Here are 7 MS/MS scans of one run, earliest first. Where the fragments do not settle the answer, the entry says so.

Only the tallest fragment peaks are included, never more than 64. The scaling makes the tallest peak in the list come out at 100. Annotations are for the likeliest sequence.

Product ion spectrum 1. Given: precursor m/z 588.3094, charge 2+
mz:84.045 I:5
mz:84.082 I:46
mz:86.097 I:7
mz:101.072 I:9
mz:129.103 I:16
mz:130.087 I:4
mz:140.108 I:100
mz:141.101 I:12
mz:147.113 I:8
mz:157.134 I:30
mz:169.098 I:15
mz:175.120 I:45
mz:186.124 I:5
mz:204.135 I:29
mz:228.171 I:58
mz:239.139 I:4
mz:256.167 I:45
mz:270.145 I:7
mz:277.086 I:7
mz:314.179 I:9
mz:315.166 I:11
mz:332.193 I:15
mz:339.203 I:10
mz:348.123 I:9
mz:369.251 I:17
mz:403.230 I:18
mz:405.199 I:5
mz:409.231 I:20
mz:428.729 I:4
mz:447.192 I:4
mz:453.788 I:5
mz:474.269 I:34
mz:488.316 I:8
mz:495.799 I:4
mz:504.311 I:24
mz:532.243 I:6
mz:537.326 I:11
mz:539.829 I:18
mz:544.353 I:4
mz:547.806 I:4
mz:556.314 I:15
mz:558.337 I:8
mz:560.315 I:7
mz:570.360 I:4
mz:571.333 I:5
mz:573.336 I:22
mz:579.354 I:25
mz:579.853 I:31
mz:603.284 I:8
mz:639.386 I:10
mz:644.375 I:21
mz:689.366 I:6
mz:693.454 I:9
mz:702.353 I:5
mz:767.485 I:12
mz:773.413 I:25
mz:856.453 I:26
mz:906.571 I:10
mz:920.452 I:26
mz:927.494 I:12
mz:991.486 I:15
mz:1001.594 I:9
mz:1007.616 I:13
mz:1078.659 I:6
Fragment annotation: {"a2": 228.171, "imm K-NH3": 84.082, "b2": 256.167, "y5": 474.269, "a1": 157.134, "y2": 204.135, "y9-CH4SO": 856.453, "y9": 920.452, "y8": 773.413, "y6": 573.336, "y7": 644.375, "y4": 403.230, "y1-H2O": 129.103, "y6-NH3": 556.314, "y10": 991.486, "y3": 332.193, "y10-CH4SO": 927.494, "y3-NH3": 315.166, "b3-CH4SO": 339.203, "imm Q": 101.072, "internal AM[Oxidation]E": 348.123, "y7-NH3^2": 314.179, "b5": 603.284, "y1": 147.113, "b4": 532.243, "b6": 702.353, "imm E-H2O": 84.045, "y2-H2O": 186.124, "b2-NH3": 239.139, "y1-NH3": 130.087, "internal M[Oxidation]EAV": 447.192}
Proposed sequence: K[Propionyl]AM[Oxidation]EAVAAQGK
Confidence in the match: fairly high
Other candidates: [Propionyl]-KAM[Oxidation]EAVAAQGK (very low)
Chemical formula: C49H86N14O17S; Theoretical neutral mass: 1174.6016 Da; Precursor error: +2.2 ppm; Bond coverage: 10 of 10

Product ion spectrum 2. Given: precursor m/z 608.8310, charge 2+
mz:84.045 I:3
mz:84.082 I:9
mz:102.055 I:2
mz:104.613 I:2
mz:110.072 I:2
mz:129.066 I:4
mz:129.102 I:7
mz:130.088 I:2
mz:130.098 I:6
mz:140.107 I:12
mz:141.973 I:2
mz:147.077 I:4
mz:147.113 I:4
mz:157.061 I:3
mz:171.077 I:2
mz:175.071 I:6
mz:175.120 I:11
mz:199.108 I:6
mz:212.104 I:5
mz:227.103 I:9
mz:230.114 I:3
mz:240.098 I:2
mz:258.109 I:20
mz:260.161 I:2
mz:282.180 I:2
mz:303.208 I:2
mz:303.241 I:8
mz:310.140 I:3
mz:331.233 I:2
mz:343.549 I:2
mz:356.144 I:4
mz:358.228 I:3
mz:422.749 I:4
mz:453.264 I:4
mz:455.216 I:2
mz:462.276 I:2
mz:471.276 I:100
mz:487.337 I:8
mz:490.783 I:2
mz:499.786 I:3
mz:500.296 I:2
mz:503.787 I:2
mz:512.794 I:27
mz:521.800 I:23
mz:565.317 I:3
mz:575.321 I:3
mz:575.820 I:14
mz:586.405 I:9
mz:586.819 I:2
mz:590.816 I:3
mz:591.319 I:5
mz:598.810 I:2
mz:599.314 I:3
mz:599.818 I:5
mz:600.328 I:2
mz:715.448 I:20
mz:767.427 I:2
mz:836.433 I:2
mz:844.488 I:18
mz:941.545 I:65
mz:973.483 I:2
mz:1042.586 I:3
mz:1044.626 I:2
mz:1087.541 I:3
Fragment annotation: {"y7^2": 471.276, "y7": 941.545, "y8-H2O^2": 512.794, "y8^2": 521.800, "y5": 715.448, "b3-H2O": 258.109, "y6": 844.488, "y1": 175.120, "y4": 586.405, "internal PE": 227.103, "imm K-NH3": 84.082, "y3": 487.337, "b2": 175.071, "internal TP": 199.108, "a2": 147.077, "internal PEE": 356.144, "y6^2": 422.749, "b2-H2O": 157.061, "imm E-H2O": 84.045, "y9^2": 565.317, "y8": 1042.586, "y5^2": 358.228, "internal PEEVK[Propionyl]K": 767.427, "imm E": 102.055, "internal PEEV": 455.216}
Proposed sequence: SSTPEEVK[Propionyl]KR
Confidence in the match: medium
Other candidates: SSTPEEVKK[Propionyl]R (very low)
Protein's organism: Homo sapiens

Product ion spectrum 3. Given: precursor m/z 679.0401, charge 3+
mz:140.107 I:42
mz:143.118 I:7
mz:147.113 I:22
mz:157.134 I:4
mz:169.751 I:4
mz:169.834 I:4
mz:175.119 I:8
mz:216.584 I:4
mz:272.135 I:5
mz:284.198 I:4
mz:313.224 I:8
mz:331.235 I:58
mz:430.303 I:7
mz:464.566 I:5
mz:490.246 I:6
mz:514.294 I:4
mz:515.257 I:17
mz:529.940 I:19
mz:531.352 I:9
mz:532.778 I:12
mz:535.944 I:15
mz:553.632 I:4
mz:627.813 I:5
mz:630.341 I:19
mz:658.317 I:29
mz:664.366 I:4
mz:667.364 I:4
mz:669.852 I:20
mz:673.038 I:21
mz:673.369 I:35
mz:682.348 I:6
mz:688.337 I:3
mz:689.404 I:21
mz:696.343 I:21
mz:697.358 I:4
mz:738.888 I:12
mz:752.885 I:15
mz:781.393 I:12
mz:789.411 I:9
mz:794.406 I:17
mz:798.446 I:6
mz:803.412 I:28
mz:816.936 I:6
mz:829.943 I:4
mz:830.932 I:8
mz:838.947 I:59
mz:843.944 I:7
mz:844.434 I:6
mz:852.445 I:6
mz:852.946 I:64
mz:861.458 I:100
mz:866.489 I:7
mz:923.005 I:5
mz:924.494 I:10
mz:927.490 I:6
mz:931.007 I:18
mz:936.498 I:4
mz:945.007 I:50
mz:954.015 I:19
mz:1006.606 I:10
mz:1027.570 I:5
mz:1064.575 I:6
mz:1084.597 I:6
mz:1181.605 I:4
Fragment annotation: {"b16^2": 852.946, "y2": 331.235, "b17^2": 945.007, "p-NH3^3": 673.369, "b6": 658.317, "b15^2": 803.412, "y1": 147.113, "b13^2": 696.343, "p-H2O^3": 673.038, "y12^2": 689.404, "b9^2": 515.257, "b15-H2O^2": 794.406, "b14^2": 752.885, "y9": 1006.606, "y16-NH3^2": 924.494, "y4": 531.352, "y2-H2O": 313.224, "b16-H2O^2": 843.944, "y3": 430.303, "a2": 143.118, "b16-NH3^2": 844.434, "b12^2": 627.813, "b17-NH3^2": 936.498, "internal VK[Propionyl]": 284.198}
Proposed sequence: AVSREDSQRPGAHLTVK[Propionyl]K
Confidence in the match: low

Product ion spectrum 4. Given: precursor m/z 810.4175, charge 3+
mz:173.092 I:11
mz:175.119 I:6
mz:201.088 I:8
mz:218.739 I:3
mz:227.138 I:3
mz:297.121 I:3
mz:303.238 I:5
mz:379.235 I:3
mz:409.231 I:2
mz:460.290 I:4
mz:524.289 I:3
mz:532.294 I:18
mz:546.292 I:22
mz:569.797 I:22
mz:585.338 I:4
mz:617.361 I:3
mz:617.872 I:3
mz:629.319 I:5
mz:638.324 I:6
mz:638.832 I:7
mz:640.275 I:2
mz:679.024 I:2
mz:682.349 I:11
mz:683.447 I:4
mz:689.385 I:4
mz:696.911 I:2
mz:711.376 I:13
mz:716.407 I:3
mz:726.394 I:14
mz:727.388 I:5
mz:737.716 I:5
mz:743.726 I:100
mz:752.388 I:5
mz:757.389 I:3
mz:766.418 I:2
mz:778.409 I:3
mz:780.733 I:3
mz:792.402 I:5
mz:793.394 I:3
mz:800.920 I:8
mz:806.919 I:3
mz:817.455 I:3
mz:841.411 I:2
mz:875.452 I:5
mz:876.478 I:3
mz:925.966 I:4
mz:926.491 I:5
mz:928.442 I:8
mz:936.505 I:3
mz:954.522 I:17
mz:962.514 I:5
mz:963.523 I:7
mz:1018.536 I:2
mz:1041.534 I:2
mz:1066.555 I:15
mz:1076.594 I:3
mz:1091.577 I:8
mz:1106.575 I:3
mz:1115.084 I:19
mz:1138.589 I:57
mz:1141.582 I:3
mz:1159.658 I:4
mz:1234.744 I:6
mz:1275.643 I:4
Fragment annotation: {"y19^3": 743.726, "y10": 1138.589, "y10^2": 569.797, "y19^2": 1115.084, "y18^2": 1066.555, "y6": 726.394, "y18^3": 711.376, "a2": 173.092, "b2": 201.088, "y8": 928.442, "y11^2+i": 638.832, "y1": 175.119, "y11^2": 638.324, "y11-H2O^2": 629.319, "y15^2": 875.452, "y16^2": 925.966, "y11": 1275.643, "y4": 460.290, "y13^2": 757.389, "internal PPK[Propionyl]": 379.235, "y19-NH3^2": 1106.575, "internal PPK[Propionyl]THV": 716.407, "y14^2": 806.919, "y7": 841.411, "y9": 1041.534}
Proposed sequence: AEPPK[Propionyl]THVTHHPLSDHEATLR
Confidence in the match: fairly high
Chemical formula: C106H165N33O33; Theoretical neutral mass: 2428.2248 Da; Precursor error: +2.4 ppm; Bond coverage: 14 of 20; Protein's organism: Homo sapiens

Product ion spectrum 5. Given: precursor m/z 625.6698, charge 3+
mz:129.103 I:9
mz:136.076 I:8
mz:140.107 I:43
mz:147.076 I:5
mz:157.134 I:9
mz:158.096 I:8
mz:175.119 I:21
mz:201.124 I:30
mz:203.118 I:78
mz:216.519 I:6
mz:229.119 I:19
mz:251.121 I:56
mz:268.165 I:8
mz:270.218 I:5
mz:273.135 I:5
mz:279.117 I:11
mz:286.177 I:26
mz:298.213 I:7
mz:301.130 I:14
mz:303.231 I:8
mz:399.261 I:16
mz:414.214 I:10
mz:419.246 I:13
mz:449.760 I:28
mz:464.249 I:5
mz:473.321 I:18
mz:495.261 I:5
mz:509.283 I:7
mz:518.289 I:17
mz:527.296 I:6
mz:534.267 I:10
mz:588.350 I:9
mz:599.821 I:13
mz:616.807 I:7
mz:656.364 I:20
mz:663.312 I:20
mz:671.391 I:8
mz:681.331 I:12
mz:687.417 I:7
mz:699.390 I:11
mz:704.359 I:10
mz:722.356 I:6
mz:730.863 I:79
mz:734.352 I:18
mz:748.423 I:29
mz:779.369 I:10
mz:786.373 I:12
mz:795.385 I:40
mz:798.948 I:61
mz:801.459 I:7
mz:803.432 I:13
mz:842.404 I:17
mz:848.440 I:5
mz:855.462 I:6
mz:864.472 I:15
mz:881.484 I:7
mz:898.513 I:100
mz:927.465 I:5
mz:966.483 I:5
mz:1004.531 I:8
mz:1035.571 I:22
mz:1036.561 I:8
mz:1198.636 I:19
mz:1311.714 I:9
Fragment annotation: {"y8": 898.513, "y13^2": 798.948, "a2": 251.121, "y12^2": 748.423, "y8^2": 449.760, "internal TK[Propionyl]": 286.177, "y9": 1035.571, "y1": 175.119, "y11^2": 656.364, "y10": 1198.636, "y4": 473.321, "y9^2": 518.289, "internal TK[Propionyl]I": 399.261, "y14^2": 864.472, "internal YH": 301.130, "y10^2": 599.821, "b2": 279.117, "internal IYH": 414.214, "y5": 588.350, "y11": 1311.714, "imm Y": 136.076, "internal TK[Propionyl]-H2O": 268.165, "y6": 687.417, "y7": 801.459, "y9-H2O^2": 509.283, "y8-NH3": 881.484, "internal K[Propionyl]I": 298.213, "y14-H2O^2": 855.462, "internal K[Propionyl]I-CO": 270.218, "internal YH-CO": 273.135}
Proposed sequence: FMTK[Propionyl]IYHPNVDKLGR
Confidence in the match: fairly high
Chemical formula: C86H135N23O22S; Theoretical neutral mass: 1873.9873 Da; Precursor error: +0.2 ppm; Bond coverage: 12 of 14; Protein's organism: Homo sapiens

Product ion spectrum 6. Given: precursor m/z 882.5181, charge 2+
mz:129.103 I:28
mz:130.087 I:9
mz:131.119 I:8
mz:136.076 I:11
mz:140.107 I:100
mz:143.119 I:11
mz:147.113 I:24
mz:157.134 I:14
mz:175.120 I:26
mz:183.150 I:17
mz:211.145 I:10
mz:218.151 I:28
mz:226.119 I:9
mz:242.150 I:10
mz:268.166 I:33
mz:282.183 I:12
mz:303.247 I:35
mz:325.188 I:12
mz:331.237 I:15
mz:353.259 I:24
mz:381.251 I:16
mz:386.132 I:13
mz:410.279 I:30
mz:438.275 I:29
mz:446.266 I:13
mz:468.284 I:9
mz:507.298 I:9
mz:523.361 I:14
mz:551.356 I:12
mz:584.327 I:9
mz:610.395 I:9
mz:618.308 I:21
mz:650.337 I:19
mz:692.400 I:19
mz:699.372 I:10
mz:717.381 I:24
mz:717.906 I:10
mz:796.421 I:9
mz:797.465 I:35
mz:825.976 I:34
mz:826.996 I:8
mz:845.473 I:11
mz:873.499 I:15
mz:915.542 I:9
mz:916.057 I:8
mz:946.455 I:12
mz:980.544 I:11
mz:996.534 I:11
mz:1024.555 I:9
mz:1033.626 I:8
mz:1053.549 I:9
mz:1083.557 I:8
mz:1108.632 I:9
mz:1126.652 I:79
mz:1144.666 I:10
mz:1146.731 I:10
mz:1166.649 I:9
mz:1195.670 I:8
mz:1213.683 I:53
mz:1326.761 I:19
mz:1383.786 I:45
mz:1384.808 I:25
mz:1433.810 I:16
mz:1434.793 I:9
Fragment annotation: {"y10": 1126.652, "y11": 1213.683, "y13": 1383.786, "y15^2": 797.465, "y16^2": 825.976, "b3": 268.166, "a5": 410.279, "b5": 438.275, "y2": 218.151, "y1-H2O": 129.103, "y1": 147.113, "y7": 717.381, "y6": 618.308, "y13^2": 692.400, "y12": 1326.761, "internal PL-CO": 183.150, "b14": 1433.810, "b4": 381.251, "y3": 331.237, "a6": 523.361, "y4": 446.266, "internal GPLG": 325.188, "b6": 551.356, "internal PK[Propionyl]": 282.183, "y8": 845.473, "a2": 143.119, "b11": 1146.731, "y7-H2O": 699.372, "internal PL": 211.145, "y1-NH3": 130.087, "internal PLGLS": 468.284, "y10-H2O": 1108.632, "y11-H2O": 1195.670}
Proposed sequence: IGPLGLSPK[Propionyl]KVGDDIAK
Confidence in the match: medium
Other candidates: IGPLGLSPKK[Propionyl]VGDDIAK (very low)
Protein's organism: Homo sapiens

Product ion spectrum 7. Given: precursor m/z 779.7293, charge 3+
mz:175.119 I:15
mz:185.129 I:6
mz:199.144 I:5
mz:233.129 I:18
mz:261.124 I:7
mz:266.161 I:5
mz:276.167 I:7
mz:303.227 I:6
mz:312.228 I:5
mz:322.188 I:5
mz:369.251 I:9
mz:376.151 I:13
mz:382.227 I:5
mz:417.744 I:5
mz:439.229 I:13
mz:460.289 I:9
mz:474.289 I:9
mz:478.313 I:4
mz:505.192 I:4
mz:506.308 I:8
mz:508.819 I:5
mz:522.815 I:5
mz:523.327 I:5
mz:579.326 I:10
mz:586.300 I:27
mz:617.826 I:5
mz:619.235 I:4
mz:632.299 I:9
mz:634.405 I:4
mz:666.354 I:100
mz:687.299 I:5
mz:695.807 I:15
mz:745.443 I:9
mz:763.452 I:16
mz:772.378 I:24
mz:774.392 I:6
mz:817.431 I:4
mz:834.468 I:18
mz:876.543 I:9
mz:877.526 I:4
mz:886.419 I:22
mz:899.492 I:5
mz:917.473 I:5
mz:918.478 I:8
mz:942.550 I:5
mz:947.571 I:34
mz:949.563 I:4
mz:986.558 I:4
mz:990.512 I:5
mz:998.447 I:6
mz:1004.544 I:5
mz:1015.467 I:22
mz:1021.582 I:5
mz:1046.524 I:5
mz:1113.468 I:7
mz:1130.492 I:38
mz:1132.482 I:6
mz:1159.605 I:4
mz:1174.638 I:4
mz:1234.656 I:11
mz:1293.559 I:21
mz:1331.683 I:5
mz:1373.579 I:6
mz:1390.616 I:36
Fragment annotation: {"y8": 1130.492, "y10": 1390.616, "b8": 947.571, "y4": 586.300, "y5": 772.378, "y7": 1015.467, "y6": 886.419, "y9": 1293.559, "internal PY-CO": 233.129, "b6": 763.452, "y1": 175.119, "y10^2": 695.807, "y3": 439.229, "internal PYD": 376.151, "internal K[Propionyl]HKE": 579.326, "b8^2": 474.289, "b3": 369.251, "b6-H2O": 745.443, "b4": 506.308, "internal PY": 261.124, "y2": 276.167, "y8-NH3": 1113.468, "b13-H2O^2": 774.392, "b2": 185.129, "y7-NH3": 998.447, "y10-NH3": 1373.579, "b9^2": 522.815, "b6^2": 382.227, "y10-NH3^2": 687.299, "internal K[Propionyl]H": 322.188, "internal HK": 266.161, "b5": 634.405, "internal PYDEN": 619.235, "a4": 478.313, "internal PYDE": 505.192}
Proposed sequence: LAK[Propionyl]HKELAPYDENWFYTR
Confidence in the match: fairly high
Chemical formula: C110H157N27O30; Theoretical neutral mass: 2336.1590 Da; Precursor error: +3.0 ppm; Bond coverage: 15 of 17; Protein's organism: Homo sapiens

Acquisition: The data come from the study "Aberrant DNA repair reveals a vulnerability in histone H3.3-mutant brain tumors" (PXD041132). The analysed material came from Homo sapiens. Total extracts run on SDS-PAGE; histone and SNAP-H3.3 bands excised, propionylated, trypsin digested, C8 StageTip cleaned; C18 nanoLC 50-min gradient, Q Exactive HF DDA top10. Sample conditions: strain: U2OS; material: cells (histone gel bands from total extract). The peptides come from proteins digested with trypsin. Fragmentation: HCD; instrument: Q Exactive HF.